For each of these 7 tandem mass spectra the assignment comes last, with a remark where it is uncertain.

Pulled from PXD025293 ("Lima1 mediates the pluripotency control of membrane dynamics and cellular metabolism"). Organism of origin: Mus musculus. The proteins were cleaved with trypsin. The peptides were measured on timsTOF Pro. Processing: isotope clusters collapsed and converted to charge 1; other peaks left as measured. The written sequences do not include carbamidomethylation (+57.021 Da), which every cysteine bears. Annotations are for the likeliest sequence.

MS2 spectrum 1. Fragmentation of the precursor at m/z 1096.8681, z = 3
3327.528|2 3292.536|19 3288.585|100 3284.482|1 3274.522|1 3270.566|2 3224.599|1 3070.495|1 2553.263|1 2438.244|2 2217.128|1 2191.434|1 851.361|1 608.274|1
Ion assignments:
mz,ion
2438.244,y22
2553.263,y23 +D
3070.495,y27
608.274,b5
851.361,b7 +QD
3288.585,parent
Assignment: AFLM[Oxidation]EQDPENDFLVTSHIHLHVPEGATPK [0.60]

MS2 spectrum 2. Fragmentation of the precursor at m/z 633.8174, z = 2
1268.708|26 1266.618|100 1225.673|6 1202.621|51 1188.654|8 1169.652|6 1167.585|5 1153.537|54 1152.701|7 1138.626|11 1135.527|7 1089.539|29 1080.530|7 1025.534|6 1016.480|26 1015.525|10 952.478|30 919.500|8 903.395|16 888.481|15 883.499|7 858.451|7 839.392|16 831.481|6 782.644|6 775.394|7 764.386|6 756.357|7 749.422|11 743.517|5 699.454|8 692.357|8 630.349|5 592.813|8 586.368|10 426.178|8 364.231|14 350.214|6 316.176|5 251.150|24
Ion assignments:
mz,ion
756.357,y6
903.395,y7 +M[Oxidation]
1016.480,y8 +L
1153.537,y9 +H
251.150,b2 +LH
364.231,b3 +L
858.451,b7
692.357,y6-CH4SO
839.392,y7-CH4SO
952.478,y8-CH4SO
1089.539,y9-CH4SO
1135.527,y9-H2O
1266.618,parent
Assignment: LHLM[Oxidation]FSLM[Oxidation]DK [0.99]

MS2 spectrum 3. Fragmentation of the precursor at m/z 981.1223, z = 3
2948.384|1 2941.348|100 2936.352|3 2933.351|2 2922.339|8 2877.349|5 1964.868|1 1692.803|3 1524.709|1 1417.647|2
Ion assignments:
mz,ion
1417.647,y13
1524.709,b13
1692.803,b15 +PA
2941.348,parent
Assignment: TIYNHDFKPSYGTPAPGFSSM[Oxidation]LYGM[Oxidation]K [0.60]

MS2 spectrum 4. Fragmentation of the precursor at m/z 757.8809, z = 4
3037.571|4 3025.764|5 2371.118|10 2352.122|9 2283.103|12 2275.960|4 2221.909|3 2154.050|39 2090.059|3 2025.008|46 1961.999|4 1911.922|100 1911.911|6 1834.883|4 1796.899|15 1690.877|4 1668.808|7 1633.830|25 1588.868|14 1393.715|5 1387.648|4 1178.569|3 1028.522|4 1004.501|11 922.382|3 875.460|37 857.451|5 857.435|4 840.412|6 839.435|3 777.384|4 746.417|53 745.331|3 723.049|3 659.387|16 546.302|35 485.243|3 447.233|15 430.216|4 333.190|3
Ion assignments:
mz,ion
333.190,y2 +WK
447.233,y3 +N
546.302,y4 +V
659.387,y5 +L
746.417,y6 +S
875.460,y7 +E
1004.501,y8 +E
1633.830,b14
1796.899,b15 +Y
1911.922,b16 +D
2025.008,b17 +L
2154.050,b18 +E
2283.103,b19 +E
857.451,y7-H2O
2090.059,b18-CH4SO
2352.122,b20-H2O
Assignment: DKPQQM[Oxidation]IVQGIHELYDLEESLVNWK [0.90]

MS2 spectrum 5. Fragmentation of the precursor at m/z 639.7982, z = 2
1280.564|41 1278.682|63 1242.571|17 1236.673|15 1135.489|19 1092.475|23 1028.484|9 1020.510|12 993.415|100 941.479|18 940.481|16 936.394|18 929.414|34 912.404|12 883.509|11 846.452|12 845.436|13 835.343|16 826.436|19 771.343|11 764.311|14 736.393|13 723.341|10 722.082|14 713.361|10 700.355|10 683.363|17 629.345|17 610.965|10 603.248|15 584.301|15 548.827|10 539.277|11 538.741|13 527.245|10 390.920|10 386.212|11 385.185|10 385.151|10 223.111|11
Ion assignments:
mz,ion
764.311,y5
835.343,y6 +A
936.394,y7 +T
993.415,y8 +G
1092.475,y9 +V
771.343,y6-CH4SO
929.414,y8-CH4SO
1028.484,y9-CH4SO
Assignment: SVVGTACM[Oxidation]YFK [0.99]

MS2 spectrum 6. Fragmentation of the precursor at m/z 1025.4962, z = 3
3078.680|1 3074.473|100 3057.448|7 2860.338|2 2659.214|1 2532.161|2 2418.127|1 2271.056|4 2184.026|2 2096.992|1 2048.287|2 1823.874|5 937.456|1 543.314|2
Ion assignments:
mz,ion
937.456,y8
1823.874,y16
2096.992,y18 +CL
2184.026,y19 +S
2271.056,y20 +S
2418.127,y21 +F
2532.161,y22 +N
2860.338,y25 +SLQ
543.314,b5
3074.473,parent
Assignment: LTSLQNFSSCLPNTCTTLVSNHSLSHR [0.90]

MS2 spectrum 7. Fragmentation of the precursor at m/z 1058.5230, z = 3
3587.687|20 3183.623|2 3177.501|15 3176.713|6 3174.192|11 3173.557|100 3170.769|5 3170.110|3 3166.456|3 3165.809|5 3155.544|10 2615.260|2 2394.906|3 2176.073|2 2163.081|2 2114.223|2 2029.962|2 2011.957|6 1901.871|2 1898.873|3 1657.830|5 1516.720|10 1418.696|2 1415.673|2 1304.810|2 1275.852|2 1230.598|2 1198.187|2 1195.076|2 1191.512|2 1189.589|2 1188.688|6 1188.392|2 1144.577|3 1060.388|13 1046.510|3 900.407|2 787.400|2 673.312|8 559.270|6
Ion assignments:
mz,ion
559.270,y5
673.312,y6 +N
1144.577,y11
1657.830,y16
2163.081,y20
1415.673,b12
1516.720,b13 +T
2029.962,b18
2615.260,b24
1898.873,b17-H2O
2011.957,b18-H2O
Assignment: SHGAVLWMEYQLTPDSTISTGLINPAEDK [0.60]